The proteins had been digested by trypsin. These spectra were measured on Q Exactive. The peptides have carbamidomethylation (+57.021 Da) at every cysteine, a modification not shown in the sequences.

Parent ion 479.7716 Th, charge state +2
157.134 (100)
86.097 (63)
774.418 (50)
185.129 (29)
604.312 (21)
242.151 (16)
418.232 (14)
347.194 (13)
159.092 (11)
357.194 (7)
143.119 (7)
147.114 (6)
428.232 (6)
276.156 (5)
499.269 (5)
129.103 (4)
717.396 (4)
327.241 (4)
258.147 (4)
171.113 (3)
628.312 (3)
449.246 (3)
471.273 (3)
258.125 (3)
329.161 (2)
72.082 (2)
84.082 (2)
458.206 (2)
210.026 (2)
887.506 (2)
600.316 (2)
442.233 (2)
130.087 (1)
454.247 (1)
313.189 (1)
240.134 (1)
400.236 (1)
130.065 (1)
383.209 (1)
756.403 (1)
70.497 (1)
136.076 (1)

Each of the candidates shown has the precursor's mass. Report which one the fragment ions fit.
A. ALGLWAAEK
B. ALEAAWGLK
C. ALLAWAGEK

Option A, ALGLWAAEK. Number of matched b and y ions: 10 for A, 4 for B and 5 for C.

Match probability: 99%
Fragment ions:
| m/z | ion |
|---|---|
| 147.114 | y1 |
| 276.156 | y2 |
| 347.194 | y3 |
| 418.232 | y4 |
| 604.312 | y5 |
| 717.396 | y6 |
| 774.418 | y7 |
| 887.506 | y8 |
| 185.129 | b2 |
| 242.151 | b3 |
| 129.103 | y1-H2O |
| 130.087 | y1-NH3 |
| 258.147 | y2-H2O |
| 756.403 | y7-H2O |
| 157.134 | a2 |
| 143.119 | int(LG-CO) |
| 171.113 | int(LG) |
| 258.125 | int(WA) |
| 329.161 | int(WAA) |
| 357.194 | int(GLW) |
| 428.232 | int(GLWA) |
| 458.206 | int(WAAE) |
| 84.082 | immonium K-NH3 |
| 86.097 | immonium L/I |
| 159.092 | immonium W |